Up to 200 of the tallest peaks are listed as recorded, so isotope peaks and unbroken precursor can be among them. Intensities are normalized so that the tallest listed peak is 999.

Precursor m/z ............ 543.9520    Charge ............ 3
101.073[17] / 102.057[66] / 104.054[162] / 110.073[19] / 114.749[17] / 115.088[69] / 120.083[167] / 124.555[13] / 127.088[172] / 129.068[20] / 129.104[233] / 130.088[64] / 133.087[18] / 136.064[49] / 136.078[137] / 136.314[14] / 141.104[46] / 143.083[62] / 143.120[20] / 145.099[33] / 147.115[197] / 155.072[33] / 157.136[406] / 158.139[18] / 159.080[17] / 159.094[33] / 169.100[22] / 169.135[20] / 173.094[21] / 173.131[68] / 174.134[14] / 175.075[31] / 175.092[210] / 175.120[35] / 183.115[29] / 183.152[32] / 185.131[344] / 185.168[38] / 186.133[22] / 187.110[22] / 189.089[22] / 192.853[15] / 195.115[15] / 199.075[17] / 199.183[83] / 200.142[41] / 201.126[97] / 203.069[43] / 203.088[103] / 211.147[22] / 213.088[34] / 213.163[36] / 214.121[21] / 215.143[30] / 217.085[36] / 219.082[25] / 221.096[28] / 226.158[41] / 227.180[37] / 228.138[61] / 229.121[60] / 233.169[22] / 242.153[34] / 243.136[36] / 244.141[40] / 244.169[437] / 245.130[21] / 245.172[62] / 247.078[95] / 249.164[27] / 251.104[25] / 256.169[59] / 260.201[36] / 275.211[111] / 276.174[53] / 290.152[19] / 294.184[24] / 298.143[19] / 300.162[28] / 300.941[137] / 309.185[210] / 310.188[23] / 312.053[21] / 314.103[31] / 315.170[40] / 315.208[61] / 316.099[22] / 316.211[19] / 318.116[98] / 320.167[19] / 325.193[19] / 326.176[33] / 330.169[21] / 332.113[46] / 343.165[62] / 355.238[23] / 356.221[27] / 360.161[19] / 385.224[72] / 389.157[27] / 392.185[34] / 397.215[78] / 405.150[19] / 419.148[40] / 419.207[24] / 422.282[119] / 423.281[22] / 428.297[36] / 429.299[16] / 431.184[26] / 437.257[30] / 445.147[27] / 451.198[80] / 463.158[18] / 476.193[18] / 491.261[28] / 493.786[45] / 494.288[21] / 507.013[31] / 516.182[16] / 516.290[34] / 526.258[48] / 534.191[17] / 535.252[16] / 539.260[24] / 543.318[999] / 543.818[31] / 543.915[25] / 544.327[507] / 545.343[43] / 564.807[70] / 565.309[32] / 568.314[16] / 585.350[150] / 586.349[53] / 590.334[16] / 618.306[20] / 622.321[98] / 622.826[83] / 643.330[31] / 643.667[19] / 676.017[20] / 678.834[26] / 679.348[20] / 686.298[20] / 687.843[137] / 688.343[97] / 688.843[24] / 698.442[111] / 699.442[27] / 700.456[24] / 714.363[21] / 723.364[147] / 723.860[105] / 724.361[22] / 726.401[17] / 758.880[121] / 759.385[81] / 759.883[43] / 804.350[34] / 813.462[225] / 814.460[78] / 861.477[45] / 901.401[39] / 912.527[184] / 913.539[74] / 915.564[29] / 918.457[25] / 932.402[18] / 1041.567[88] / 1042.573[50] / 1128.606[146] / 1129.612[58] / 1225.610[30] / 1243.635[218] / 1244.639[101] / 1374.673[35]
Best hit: IAAMDSEVDIYFKK, almost certain, 99%
PTMs: none
Molecular formula: C74H116N16O23S
Calculated mass: 1628.8120 Da
Precursor mass error: +13.6 ppm
Matched intensity: 50%
Bonds covered: 12 of 13
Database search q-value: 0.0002
From protein: Phosphate-specific transport system accessory protein PhoU (phoU, A0AAW9K502)
Residues: 149-162
Protein's organism: Carnobacterium maltaromaticum
Precursor neutral mass: 1628.834 Da
Stretches of unproven order: D9-I10
Peaks accounted for: imm(E) at 102.057; imm(M) at 104.054; int. AA-CO at 115.088; imm(F) at 120.083; y1-H2O at 129.104; y1-NH3 at 130.088; imm(Y) at 136.078; int. AA at 143.083; y1 at 147.115; a2 at 157.136; a2+i at 158.139; int. DS-CO at 175.075; int. AM-CO at 175.092; b2 at 185.131; b2+i at 186.133; int. SE-CO at 189.089; int. SE-H2O at 199.075; int. EV-CO at 201.126; int. DS at 203.069; int. AM at 203.088; int. SE at 217.085; int. MD-CO at 219.082; int. EV at 229.121; int. MD at 247.078; b3 at 256.169; y2 at 275.211; int. FK at 276.174; int. DSE-H2O at 314.103; int. AMD at 318.116; int. DSE at 332.113; int. AAMD at 389.157; int. DIY at 392.185; int. AMDS at 405.150; y3 at 422.282; int. DSEV at 431.184; int. MDSE at 463.158; int. DIYF at 539.260; y9²⁺ at 564.807; y9²⁺+i at 565.309; y4-NH3 at 568.314; y4 at 585.350; y4+i at 586.349; y10²⁺ at 622.321; y10²⁺+i at 622.826; y11-H2O²⁺ at 678.834; y11²⁺ at 687.843; y11²⁺+i at 688.343; y11²⁺+2i at 688.843; y12-H2O²⁺ at 714.363; y12²⁺ at 723.364; y12²⁺+i at 723.860; y12²⁺+2i at 724.361; y13²⁺ at 758.880; y13²⁺+i at 759.385; y13²⁺+2i at 759.883; y6 at 813.462; y6+i at 814.460; y7 at 912.527; y8 at 1041.567; y8+i at 1042.573; y9 at 1128.606; y9+i at 1129.612; y10 at 1243.635; y10+i at 1244.639; y11 at 1374.673

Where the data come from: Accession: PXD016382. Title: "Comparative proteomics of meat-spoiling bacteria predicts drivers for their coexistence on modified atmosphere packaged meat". Five meat-spoiling bacteria (Brochothrix thermosphacta and four lactic acid bacteria of the genera Carnobacterium and Leuconostoc) were grown in a meat simulation medium under constant aeration with air, 100% N2, 30% CO2/70% O2 or 30% CO2/70% N2. The study asks how oxygen and carbon dioxide reshape each species' proteome, using label-free quantitative proteomics of exponential-phase cells from triplicate cultures. Sample details: material: bacterial cells; medium: meat simulation medium; time: exponential growth phase. Protease for the digest: trypsin. Fragmentation by HCD; spectra measured on Q Exactive HF-X.